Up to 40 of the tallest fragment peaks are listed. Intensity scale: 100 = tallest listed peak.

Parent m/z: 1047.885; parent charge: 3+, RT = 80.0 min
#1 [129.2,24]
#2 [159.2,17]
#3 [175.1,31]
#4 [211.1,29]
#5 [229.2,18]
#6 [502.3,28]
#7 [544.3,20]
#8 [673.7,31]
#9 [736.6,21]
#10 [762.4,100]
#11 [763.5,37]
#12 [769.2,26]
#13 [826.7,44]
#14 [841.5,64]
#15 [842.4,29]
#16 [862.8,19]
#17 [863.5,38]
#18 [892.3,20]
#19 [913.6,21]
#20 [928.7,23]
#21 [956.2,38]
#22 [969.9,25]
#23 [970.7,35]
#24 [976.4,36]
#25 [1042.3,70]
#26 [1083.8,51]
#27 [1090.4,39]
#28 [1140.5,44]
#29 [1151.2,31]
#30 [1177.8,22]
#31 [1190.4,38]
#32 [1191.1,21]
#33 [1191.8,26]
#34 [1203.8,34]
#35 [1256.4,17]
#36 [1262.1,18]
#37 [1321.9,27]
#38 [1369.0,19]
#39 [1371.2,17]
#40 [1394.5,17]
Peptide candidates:
1. LRETMPLPLKNQDDSSLLNLTPYPMVR: near certain, 99%
Modified residues: none
Chemical formula: C138H229N37O42S2
Calculated mass: 3140.6362 Da
Share of listed intensity explained: 61%
Backbone bonds with an ion: 13 of 26
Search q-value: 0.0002
Protein match: Regulator of G-protein signaling 7-binding protein (Rgs7bp, Q8BQP9)
Residues: 216-242
Measured neutral mass: 3140.633 Da
Order not fixed by the main ion series: L1-T4, P6-L7, P8-D13, D14-S16, P22-Y23, M25-V26
Annotation: 175.1 -> y1 | 502.3 -> y4 | 762.4 -> y6 | 763.5 -> y6+i | 769.2 -> b13^2 | 826.7 -> b14^2 or b22^3 | 841.5 -> b7 | 842.4 -> b7+i | 863.5 -> y7 | 913.6 -> b16^2 | 969.9 -> b17^2 | 976.4 -> y8 | 1083.8 -> b19^2 | 1090.4 -> y9 | 1140.5 -> b20^2 | 1151.2 -> y20^2 | 1190.4 -> b21^2 | 1203.8 -> y10 | 1256.4 -> y22^2 | 1321.9 -> y23^2 | 1369.0 -> b24^2

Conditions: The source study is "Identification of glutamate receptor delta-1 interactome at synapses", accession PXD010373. The origin of the sample is Mus musculus. Sample details: strain: Swiss; material: brain synaptic membrane fraction; time: postnatal day 15; extract: immunoprecipitation, on-bead tryptic digest. enzyme=trypsin. Spectra were acquired by HCD fragmentation; the instrument was Orbitrap Fusion Lumos. Fragment m/z values are accurate only to about 0.5.